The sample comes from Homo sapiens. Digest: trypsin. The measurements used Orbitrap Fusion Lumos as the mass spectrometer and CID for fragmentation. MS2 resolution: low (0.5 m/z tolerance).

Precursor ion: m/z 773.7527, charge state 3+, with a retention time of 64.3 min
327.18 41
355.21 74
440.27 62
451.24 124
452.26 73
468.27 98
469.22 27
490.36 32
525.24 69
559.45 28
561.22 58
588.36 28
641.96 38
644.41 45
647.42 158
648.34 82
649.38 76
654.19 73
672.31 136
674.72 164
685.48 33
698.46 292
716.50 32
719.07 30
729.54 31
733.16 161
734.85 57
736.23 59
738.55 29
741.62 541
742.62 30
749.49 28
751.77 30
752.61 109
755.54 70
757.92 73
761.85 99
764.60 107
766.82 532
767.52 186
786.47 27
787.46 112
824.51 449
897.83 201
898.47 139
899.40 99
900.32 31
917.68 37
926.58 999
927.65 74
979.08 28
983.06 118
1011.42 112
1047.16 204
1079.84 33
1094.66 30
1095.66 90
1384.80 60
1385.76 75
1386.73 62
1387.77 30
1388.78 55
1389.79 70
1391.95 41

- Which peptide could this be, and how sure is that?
    ILAGLGFDPEMQNRPTQK[+304.2071] - 99%

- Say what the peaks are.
    451.24 y1
  588.36 y7++
  766.82 y10++
  824.51 y11++
  897.83 y12++
  926.58 y13++
  983.06 y14++
  1011.42 y15++
  674.72 y15+++
  1047.16 y16++
  698.46 y16+++
  355.21 b4
  468.27 b5
  525.24 b6
  672.31 b7
  787.46 b8
  327.18 a4
  440.27 a5
  469.22 b5 isotope

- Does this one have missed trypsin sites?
  No.

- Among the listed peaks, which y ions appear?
  y1, y7, y10, y11, y12, y13, y14, y15 and y16.

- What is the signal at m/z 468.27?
  m/z 468.27 corresponds to b5, i.e. the first 5 residues (ILAGL), charge 1+.

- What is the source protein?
  ATP-binding cassette sub-family F member 1 (ABCF1, Q8NE71), residues 434 to 451.